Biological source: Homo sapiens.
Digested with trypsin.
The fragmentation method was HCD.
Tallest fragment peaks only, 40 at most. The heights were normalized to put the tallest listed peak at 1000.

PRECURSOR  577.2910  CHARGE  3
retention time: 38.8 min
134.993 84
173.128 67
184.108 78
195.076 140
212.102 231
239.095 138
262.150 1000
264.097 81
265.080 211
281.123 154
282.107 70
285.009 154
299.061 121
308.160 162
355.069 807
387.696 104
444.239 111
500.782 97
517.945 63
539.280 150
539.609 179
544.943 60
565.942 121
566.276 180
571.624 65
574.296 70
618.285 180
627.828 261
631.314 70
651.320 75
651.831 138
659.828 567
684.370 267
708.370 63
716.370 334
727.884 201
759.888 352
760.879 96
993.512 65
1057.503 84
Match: NPSLGNM[+15.9949]ILRPGSDSR, confident, 99%
Modifications: oxidation on M7
Chemical formula: C70H120N24O25S
Intensity explained: 61%
From protein: Signal-transducing adaptor protein 1 (STAP1, Q9ULZ2)
Location: 194-209
Taxon: Homo sapiens
Residues the ladder does not order: P11-D14, S15-R16
Assigned peaks:
262.15	y2+
618.29	y6+
387.70	y7++
444.24	y8++
500.78	y9++
574.30	y10++
631.31	y11++
659.83	y12++
716.37	y13++
759.89	y14++
539.28	y15+++
212.10	b2+
627.83	y12-CH4SO++
651.32	y12-NH3++
684.37	y13-CH4SO++
727.88	y14-CH4SO++
195.08	b2-NH3+
281.12	b3-H2O+
282.11	b3-NH3+
184.11	a2+